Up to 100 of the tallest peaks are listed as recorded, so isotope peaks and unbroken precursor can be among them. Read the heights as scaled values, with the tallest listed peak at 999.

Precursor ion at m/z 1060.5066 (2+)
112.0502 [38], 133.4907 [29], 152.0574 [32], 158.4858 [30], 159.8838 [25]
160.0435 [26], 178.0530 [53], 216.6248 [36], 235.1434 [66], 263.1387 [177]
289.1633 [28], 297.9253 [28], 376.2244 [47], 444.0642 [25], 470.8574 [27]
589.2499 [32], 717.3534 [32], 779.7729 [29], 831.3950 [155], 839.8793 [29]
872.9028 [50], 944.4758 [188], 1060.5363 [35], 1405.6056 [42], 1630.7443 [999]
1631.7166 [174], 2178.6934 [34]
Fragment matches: 235.1434 -> a2, 263.1387 -> b2, 289.1633 -> y2, 376.2244 -> b3, 717.3534 -> y6, 831.3950 -> y7, 872.9028 -> y15(2+), 944.4758 -> y8, 1630.7443 -> y14
Top candidate: VYLNPQDC[+57.0215]SVINDEALNR
Certainty: 90%
Mass error: -0.8 ppm; Matched intensity: 71%; Bonds covered: 7 of 17; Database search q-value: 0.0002; Order not fixed by the main ion series: V1-Y2, P5-V10, D13-L16, N17-R18

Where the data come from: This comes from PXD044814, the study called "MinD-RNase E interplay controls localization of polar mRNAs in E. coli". The analysed material came from Escherichia coli. Experimental condition: strain: chi1488 (minicell-producing); material: minicells (cell poles); extract: anti-GFP pull-down of MS2-GFP-bound RNA, on-bead tryptic digest. Digest: trypsin. Which instrument? Q Exactive Plus. Fragments with a clear isotope pattern were recalculated as singly charged ions.